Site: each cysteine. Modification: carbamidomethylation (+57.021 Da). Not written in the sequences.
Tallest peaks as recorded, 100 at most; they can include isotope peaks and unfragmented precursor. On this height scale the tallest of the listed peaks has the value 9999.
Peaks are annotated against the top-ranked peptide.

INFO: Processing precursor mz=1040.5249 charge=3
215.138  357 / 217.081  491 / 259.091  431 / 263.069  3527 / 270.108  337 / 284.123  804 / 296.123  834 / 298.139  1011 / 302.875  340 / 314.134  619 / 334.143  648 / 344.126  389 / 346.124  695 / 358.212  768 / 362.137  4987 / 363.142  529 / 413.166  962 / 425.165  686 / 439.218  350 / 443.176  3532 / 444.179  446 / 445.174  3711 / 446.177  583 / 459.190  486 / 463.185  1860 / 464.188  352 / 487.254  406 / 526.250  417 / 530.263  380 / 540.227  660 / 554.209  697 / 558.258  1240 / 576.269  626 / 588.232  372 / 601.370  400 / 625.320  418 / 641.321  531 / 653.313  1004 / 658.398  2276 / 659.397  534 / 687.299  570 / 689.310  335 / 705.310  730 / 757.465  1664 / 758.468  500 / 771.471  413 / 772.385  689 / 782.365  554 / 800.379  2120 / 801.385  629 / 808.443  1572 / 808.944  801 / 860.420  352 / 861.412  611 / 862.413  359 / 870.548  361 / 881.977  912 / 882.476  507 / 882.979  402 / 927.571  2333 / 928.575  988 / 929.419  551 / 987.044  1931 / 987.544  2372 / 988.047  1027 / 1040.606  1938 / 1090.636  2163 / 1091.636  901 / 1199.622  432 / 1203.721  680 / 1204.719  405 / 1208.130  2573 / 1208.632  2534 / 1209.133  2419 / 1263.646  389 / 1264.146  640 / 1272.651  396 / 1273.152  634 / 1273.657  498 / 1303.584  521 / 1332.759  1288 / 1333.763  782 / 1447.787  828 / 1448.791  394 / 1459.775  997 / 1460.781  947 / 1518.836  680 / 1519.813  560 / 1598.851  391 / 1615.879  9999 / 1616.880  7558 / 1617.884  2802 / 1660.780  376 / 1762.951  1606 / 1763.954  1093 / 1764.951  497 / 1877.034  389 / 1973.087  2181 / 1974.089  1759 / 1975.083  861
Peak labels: 658.398 [y6], 757.465 [y7], 870.548 [y8], 927.571 [y9], 1090.636 [y10], 1203.721 [y11], 1332.759 [y12], 1447.787 [y13], 1518.836 [y14], 1615.879 [y15], 808.443 [y15++], 1762.951 [y16], 881.977 [y16++], 1973.087 [y18], 987.044 [y18++], 1208.130 [y22++], 1272.651 [y23++], 263.069 [b2], 362.137 [b3], 463.185 [b4], 576.269 [b5], 705.310 [b6], 1598.851 [y15-NH3], 1199.622 [y22-NH3++], 1263.646 [y23-H2O++], 298.139 [b3-CH4SO], 344.126 [b3-H2O], 445.174 [b4-H2O], 558.258 [b5-H2O], 687.299 [b6-H2O], 334.143 [a3], 215.138 [internal TI], 217.081 [internal SE], 259.091 [internal EE], 284.123 [internal PAD], 296.123 [internal EPS-H2O], 314.134 [internal EPS], 346.124 [internal SEE], 358.212 [internal PLF], 413.166 [internal PADE], 443.176 [internal EPSE], 487.254 [internal EPLF], 526.250 [internal PADEL], 540.227 [internal PSEEP], 653.313 [internal PSEEPL], 689.310 [internal PADELY], 363.142 [b3 isotope], 444.179 [internal EPSE isotope], 446.177 [b4-H2O isotope], 464.188 [b4 isotope], 659.397 [y6 isotope], 758.468 [y7 isotope], 808.944 [y15++ isotope], 882.476 [y16++ isotope], 882.979 [y16++ 2nd isotope], 928.575 [y9 isotope], 987.544 [y18++ isotope], 988.047 [y18++ 2nd isotope], 1091.636 [y10 isotope], 1204.719 [y11 isotope], 1208.632 [y22++ isotope], 1209.133 [y22++ 2nd isotope], 1264.146 [y23-H2O++ isotope], 1273.152 [y23++ isotope], 1273.657 [y23++ 2nd isotope], 1333.763 [y12 isotope], 1448.791 [y13 isotope], 1616.880 [y15 isotope], 1617.884 [y15 2nd isotope], 1763.954 [y16 isotope], 1764.951 [y16 2nd isotope], 1974.089 [y18 isotope], 1975.083 [y18 2nd isotope]
Assignment: M[Oxidation]DVTIEPSEEPLFPADELYGIVGANLKR, probability 0.99
Mods: oxidation on M1; Intensity explained: 85%; Backbone bonds with an ion: 17 of 27; Source protein: Methylcrotonoyl-CoA carboxylase beta chain, mitochondrial (Mccc2, Q3ULD5); Protein positions: 300-327; Taxon: Mus musculus

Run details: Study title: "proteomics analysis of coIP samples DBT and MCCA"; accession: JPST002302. The origin of the sample is Mus musculus. Sample details: treatment: anti-MCCA antibody pull-down. Proteins were cut into peptides with trypsin. The fragmentation method was HCD, and the measurements were made on Q Exactive.